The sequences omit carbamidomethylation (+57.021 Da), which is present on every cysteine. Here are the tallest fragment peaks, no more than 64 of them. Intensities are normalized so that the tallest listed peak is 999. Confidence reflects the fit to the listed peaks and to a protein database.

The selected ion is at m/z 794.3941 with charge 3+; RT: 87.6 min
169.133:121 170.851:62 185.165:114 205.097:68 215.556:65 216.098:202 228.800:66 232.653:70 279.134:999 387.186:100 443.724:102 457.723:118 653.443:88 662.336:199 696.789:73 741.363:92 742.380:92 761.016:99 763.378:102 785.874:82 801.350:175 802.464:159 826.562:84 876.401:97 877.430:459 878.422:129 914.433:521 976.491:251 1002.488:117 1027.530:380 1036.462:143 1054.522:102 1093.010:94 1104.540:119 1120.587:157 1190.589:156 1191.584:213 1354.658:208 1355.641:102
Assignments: 216.098 int(TN), 387.186 y3-H2O, 457.723 b8++, 662.336 y6, 763.378 y7, 801.350 b7, 877.430 y8, 914.433 b8, 976.491 y9, 1027.530 b9, 1104.540 y10, 1190.589 b10, 1191.584 y11, 1354.658 y12
First choice: GDLHYTNIIYSQVNTSAVEEK (probable)
Chemical formula: C104H161N27O37 | Monoisotopic mass: 2380.1547 Da | Mass error: +2.4 ppm | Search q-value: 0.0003 | Source protein: 2-(3-amino-3-carboxypropyl)histidine synthase subunit 2 (DPH2, P32461) | Position in protein: 187-207 | Species: Saccharomyces cerevisiae | Residues the ladder does not order: G1-N7, S16-K21

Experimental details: The biological source of the sample is Saccharomyces cerevisiae. The sample: treatment: anti-FLAG pull-down (bait Xrn1-FLAG); extract: SDS-PAGE in-gel tryptic digest. The protease used was trypsin. Mass spectrometer Q Exactive, fragmentation HCD.